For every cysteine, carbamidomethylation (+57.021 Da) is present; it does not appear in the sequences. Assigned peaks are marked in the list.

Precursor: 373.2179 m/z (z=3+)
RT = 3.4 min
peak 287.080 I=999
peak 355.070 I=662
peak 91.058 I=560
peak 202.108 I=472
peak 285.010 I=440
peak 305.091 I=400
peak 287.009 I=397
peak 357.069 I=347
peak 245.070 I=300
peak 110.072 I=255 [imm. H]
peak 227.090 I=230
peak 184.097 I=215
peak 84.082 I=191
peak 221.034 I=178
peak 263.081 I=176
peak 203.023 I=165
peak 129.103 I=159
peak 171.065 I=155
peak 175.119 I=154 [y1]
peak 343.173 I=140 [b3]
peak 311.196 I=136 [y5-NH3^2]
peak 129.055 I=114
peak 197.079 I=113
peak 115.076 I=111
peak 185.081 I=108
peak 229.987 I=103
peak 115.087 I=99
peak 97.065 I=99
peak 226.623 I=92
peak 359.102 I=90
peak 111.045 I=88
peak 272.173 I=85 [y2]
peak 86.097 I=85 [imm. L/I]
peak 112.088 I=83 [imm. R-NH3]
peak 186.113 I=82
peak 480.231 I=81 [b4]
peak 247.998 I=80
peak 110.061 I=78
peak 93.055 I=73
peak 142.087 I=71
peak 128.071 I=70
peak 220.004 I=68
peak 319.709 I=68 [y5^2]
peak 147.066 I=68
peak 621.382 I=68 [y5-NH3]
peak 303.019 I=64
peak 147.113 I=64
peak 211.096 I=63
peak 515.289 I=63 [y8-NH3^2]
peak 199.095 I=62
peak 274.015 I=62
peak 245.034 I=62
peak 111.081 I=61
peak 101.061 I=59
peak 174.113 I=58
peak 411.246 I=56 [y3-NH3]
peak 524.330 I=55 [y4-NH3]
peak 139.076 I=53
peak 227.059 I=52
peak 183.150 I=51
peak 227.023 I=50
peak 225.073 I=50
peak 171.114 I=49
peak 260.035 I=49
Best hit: ADRHPLRPR
Chance of being right: 90%
Formula: C47H80N20O12
Monoisotopic mass: 1116.6265 Da
Mass error: +4.8 ppm
Share of listed intensity explained: 13%
Protein's organism: Nitrospira moscoviensis
Precursor neutral mass: 1116.632 Da
Residues the ladder does not order: A1-R3, P5-R7

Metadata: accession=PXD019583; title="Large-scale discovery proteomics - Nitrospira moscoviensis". The sample is from Nitrospira moscoviensis. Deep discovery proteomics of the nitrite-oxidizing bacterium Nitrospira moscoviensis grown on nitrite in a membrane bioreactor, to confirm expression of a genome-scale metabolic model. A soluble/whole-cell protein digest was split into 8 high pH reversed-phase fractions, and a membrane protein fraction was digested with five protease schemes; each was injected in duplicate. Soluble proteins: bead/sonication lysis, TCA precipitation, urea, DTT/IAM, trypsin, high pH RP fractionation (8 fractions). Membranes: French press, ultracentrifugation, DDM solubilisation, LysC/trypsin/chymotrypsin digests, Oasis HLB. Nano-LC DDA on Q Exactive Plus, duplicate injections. Experimental condition: strain: M-1; genome: NZ_CP011801.1; material: cells; medium: NOB mineral salts medium with nitrite; setting: membrane bioreactor, steady state; extract: membrane protein fraction (DDM solubilised). The proteins had been digested by trypsin.